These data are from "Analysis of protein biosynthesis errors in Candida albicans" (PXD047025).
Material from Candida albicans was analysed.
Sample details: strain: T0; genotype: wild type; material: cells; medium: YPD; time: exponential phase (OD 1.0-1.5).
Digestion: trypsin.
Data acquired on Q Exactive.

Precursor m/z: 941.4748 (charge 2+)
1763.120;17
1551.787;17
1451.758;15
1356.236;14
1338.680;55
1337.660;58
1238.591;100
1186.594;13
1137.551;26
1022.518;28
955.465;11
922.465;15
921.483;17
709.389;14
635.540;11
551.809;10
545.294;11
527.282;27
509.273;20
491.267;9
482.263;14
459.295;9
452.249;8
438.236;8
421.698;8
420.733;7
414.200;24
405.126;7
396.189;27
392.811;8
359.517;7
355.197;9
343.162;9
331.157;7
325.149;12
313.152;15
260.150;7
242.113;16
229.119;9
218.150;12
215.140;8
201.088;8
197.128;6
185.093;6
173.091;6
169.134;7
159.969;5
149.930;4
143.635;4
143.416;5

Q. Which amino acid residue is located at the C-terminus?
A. Lysine, K.

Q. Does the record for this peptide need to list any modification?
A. The answer is no.

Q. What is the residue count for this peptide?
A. Its length is 18 residues.

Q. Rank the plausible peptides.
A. ATGTTIVTDTGEFEQIAK (prob. 99%)

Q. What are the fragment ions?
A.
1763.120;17 ?
1551.787;17 y14
1451.758;15 ?
1356.236;14 ?
1338.680;55 ?
1337.660;58 y12
1238.591;100 y11
1186.594;13 ?
1137.551;26 y10
1022.518;28 y9
955.465;11 ?
922.465;15 ?
921.483;17 y8
709.389;14 ?
635.540;11 ?
551.809;10 ?
545.294;11 b6
527.282;27 b6-H2O
509.273;20 ?
491.267;9 ?
482.263;14 ?
459.295;9 y4
452.249;8 ?
438.236;8 ?
421.698;8 ?
420.733;7 ?
414.200;24 b5-H2O
405.126;7 ?
396.189;27 ?
392.811;8 ?
359.517;7 ?
355.197;9 ?
343.162;9 ?
331.157;7 b4
325.149;12 ?
313.152;15 b4-H2O
260.150;7 ?
242.113;16 ?
229.119;9 ?
218.150;12 y2
215.140;8 internal-TI
201.088;8 ?
197.128;6 internal-TI-H2O
185.093;6 ?
173.091;6 b2
169.134;7 ?
159.969;5 ?
149.930;4 ?
143.635;4 ?
143.416;5 ?

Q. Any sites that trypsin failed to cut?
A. The peptide contains none.